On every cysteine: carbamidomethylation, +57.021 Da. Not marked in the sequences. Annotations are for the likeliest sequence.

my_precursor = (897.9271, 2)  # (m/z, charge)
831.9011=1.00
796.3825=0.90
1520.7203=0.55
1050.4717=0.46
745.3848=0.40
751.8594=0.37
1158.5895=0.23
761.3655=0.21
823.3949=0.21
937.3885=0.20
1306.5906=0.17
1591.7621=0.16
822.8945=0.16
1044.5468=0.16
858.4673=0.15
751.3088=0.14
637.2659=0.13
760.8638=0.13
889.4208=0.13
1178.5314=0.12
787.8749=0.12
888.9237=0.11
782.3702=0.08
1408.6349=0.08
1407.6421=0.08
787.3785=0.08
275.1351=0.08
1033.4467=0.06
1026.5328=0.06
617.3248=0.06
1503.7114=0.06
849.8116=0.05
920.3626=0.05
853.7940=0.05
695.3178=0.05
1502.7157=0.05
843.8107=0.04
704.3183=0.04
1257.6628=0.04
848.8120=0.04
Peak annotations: y3 (275.1351), y6 (617.3248), b5 (637.2659), y7 (745.3848), b6 (751.3088), y8 (858.4673), prec-H2O²⁺ (888.9237), prec-NH3²⁺ (889.4208), b7-NH3 (920.3626), b7 (937.3885), y9-H2O (1026.5328), b8-NH3 (1033.4467), y9 (1044.5468), b8 (1050.4717), y10 (1158.5895), b9 (1178.5314), y11 (1257.6628), b10 (1306.5906), b11 (1407.6421), b11 isotope (1408.6349), b12-H2O (1502.7157), b12-H2O isotope (1503.7114), b12 (1520.7203), b13 (1591.7621)
Rank 1: VCN[Deamidated]YVNWIQQTIAAN
Match confidence: probable, 95%
Monoisotopic mass: 1793.8407 Da; Share of listed intensity explained: 51%; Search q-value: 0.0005; Source protein: Trypsin (P00761); Residues: 217-231; Residues the ladder does not order: V1-Y4, A14-N15

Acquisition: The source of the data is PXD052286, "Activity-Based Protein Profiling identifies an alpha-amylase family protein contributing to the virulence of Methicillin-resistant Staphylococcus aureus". Derived from Staphylococcus aureus. Proteins were cut into peptides with trypsin. Instrument = LTQ Orbitrap; fragmentation = CID.